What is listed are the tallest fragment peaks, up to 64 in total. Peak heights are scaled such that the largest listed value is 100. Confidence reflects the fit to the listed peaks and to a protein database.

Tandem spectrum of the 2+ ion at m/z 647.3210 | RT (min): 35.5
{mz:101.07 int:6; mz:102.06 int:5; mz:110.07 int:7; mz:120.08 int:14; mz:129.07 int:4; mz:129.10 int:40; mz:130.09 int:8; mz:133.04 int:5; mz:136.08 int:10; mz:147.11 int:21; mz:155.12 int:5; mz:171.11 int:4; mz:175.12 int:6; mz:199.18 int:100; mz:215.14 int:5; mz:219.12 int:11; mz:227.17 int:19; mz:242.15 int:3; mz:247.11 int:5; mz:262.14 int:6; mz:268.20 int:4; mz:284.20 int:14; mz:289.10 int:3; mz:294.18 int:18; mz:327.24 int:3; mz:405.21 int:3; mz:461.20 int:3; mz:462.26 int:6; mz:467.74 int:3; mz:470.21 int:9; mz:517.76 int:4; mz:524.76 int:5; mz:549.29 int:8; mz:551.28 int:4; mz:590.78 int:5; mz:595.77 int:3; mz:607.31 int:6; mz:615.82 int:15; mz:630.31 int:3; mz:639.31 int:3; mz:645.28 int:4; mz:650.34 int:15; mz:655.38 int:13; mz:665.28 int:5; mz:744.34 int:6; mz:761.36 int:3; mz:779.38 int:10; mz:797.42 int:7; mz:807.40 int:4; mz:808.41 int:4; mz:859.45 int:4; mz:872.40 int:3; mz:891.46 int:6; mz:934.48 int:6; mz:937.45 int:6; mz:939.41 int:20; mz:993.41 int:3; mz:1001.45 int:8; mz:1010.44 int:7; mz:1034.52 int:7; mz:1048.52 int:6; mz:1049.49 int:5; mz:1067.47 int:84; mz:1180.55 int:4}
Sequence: LIGAC[+57.0215]ETSSIDK (secure)
Calculated mass: 1292.6282 Da
Mass error: -0.6 ppm
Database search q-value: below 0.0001
From protein: Glutamine synthetase (A0A7M7IQ76)
Residues: 308-319
Stretches of unproven order: S9-I10
Assignments:
147.11 y1
262.14 y2
462.26 y4
549.29 y5
650.34 y6
779.38 y7
939.41 y8
470.21 y8^2
1010.44 y9
1067.47 y10
1180.55 y11
590.78 y11^2
227.17 b2
284.20 b3
129.10 y1-H2O
130.09 y1-NH3
761.36 y7-H2O
461.20 y8-H2O^2
199.18 a2
101.07 internal GA-CO
129.07 internal GA
171.11 internal IG
242.15 internal IGA
289.10 internal GAC[+57.0215]
102.06 immonium E
133.04 immonium C(cam)

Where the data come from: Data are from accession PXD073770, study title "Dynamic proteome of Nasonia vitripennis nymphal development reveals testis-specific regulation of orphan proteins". Sample organism: Nasonia vitripennis. Enzyme: trypsin. The peptides were measured on Q Exactive HF.